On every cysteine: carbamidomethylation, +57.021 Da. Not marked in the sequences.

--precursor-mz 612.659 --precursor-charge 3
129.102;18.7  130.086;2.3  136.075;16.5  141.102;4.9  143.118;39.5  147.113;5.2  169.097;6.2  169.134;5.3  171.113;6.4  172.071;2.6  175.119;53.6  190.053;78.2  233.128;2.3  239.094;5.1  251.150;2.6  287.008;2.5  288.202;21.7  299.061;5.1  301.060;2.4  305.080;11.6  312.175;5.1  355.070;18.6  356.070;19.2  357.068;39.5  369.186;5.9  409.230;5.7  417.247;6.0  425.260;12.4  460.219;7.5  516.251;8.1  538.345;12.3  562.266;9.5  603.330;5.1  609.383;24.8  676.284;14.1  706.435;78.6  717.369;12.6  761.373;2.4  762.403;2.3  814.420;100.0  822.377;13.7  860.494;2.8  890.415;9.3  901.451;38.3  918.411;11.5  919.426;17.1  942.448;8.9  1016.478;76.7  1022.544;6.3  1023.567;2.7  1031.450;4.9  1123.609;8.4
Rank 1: GIEYLHTGCVPAIIHR [near certain]
Formula: C82H130N24O22S; Calculated mass: 1834.9512 Da; Cleavages seen: 10 of 15; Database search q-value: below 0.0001; Precursor neutral mass: 1834.955 Da; Order taken from the database: G1-I2, E3-H6, G8-C9
Peak labels: 136.075 immonium Y | 141.102 internal PA-CO | 143.118 a2 | 169.097 internal PA | 171.113 b2 | 175.119 y1 | 251.150 internal LH | 312.175 y2 | 425.260 y3 | 538.345 y4 | 609.383 y5 | 706.435 y6 | 814.420 b7 | 1022.544 y9 | 1031.450 b9 | 1123.609 y10

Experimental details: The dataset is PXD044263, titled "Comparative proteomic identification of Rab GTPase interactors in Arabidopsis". Species sampled: Arabidopsis thaliana. Conditions of this sample: strain: Col-0; material: roots; treatment: naphthyl acetic acid; dose: 5 µM; time: 3 days after treatment (17 days growth); medium: 0.3x Murashige and Skoog, 1% sucrose, liquid; extract: anti-GFP co-immunoprecipitation of crosslinked microsomes. Digestion protease: trypsin. Analysis was carried out on Q Exactive.